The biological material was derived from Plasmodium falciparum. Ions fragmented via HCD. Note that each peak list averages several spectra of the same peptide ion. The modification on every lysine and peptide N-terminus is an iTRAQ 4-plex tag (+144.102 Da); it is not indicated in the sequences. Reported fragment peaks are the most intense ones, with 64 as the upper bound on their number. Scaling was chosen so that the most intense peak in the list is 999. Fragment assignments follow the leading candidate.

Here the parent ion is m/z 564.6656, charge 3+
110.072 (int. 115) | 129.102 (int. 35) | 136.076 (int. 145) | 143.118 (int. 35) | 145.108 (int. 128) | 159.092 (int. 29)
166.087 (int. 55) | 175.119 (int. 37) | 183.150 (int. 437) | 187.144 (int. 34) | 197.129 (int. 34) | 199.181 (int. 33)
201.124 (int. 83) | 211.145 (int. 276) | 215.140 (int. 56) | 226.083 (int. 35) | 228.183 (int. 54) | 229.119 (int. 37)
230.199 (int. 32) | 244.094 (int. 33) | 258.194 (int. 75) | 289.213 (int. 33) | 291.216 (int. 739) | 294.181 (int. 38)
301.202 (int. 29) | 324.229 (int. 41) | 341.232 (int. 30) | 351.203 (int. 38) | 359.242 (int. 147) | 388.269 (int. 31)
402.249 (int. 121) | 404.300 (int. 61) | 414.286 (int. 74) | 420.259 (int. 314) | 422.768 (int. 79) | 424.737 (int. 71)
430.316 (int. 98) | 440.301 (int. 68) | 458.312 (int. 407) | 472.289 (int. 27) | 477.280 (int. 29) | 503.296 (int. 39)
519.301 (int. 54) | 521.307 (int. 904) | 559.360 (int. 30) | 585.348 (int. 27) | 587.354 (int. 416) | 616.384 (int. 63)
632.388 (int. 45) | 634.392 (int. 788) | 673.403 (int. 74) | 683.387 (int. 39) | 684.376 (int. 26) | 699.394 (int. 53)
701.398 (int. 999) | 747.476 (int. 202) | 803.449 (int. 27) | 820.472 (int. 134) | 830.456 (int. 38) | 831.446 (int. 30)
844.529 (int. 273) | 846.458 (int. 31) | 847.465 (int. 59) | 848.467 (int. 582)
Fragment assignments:
- 145.108: tag ion
- 183.150: internal-PI-CO
- 187.144: internal-IT-CO
- 197.129: internal-IT-H2O
- 201.124: internal-TV
- 211.145: internal-PI
- 215.140: internal-IT
- 226.083: internal-EN-H2O
- 229.119: internal-VE
- 230.199: a1
- 244.094: internal-EN
- 258.194: b1
- 291.216: y1
- 324.229: internal-PII
- 341.232: b2-H2O
- 359.242: b2
- 402.249: y2-H2O
- 420.259: y2
- 422.768: y6²⁺
- 430.316: a3
- 440.301: b3-H2O
- 458.312: b3
- 503.296: y3-H2O
- 521.307: y3
- 559.360: a4
- 587.354: b4
- 616.384: y4-H2O
- 634.392: y4
- 673.403: a5
- 683.387: b5-H2O
- 684.376: b5-NH3
- 701.398: b5
- 747.476: y5
- 820.472: a6
- 830.456: b6-H2O
- 831.446: b6-NH3
- 844.529: y6
- 848.467: b6
Candidates, best first:
1) LTVENFPIITEK	near certain
PTMs: only the fixed ones
Formula: C73[13C]6H130N16[15N]2O22
Calculated mass: 1690.9749 Da
Order not shown by the fragments: none